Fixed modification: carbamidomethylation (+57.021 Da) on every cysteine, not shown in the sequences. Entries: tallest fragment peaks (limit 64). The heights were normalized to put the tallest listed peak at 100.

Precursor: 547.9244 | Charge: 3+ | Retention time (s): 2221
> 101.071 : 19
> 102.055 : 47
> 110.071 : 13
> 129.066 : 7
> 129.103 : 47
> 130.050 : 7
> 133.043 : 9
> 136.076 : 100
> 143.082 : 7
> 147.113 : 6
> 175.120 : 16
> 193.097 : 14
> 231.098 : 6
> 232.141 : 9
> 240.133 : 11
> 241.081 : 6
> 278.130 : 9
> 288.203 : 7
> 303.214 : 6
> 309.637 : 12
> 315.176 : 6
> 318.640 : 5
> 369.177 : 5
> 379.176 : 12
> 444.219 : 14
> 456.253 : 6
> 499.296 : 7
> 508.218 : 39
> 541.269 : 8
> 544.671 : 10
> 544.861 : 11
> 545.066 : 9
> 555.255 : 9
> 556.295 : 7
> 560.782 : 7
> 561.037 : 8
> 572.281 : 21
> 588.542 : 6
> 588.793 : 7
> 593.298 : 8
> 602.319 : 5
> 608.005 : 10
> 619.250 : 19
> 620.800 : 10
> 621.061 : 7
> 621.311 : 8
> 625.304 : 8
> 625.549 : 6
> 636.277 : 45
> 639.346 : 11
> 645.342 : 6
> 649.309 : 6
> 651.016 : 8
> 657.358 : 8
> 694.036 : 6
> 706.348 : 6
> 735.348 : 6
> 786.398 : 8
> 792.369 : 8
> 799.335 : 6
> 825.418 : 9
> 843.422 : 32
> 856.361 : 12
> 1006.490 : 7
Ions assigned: 175.120 is y1+ +R, 232.141 is y2+ +G, 379.176 is y3+ +M(+15.99), 508.218 is y4+ +E, 636.277 is y5+ +Q, 318.640 is y5++, 799.335 is y6+ +Y, 856.361 is y7+ +G, 657.358 is b6+, 786.398 is b7+ +E, 843.422 is b8+ +G, 1006.490 is b9+ +Y, 315.176 is y3-CH4SO+, 444.219 is y4-CH4SO+, 572.281 is y5-CH4SO+, 619.250 is y5-NH3+, 309.637 is y5-H2O++, 735.348 is y6-CH4SO+, 792.369 is y7-CH4SO+, 240.133 is b2-H2O+, 369.177 is b3-NH3+, 639.346 is b6-H2O+, 825.418 is b8-H2O+, 231.098 is internal TE, 101.071 is imm(Q), 102.055 is imm(E), 136.076 is imm(Y)
What it could be:
#1 KEQLGTEGYQEM(+15.99)GR - 0.99
Molecular formula: C67H108N20O26S
Calculated monoisotopic mass: 1640.7464 Da
Matched intensity: 60%
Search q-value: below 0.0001
Measured neutral mass: 1640.751 Da

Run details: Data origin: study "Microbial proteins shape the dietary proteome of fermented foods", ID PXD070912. Sample conditions: material: tempeh; extract: SDS lysate, S-Trap tryptic peptides. Digestion protease: trypsin. The measurements used Orbitrap Exploris 480 as the mass spectrometer and HCD for fragmentation.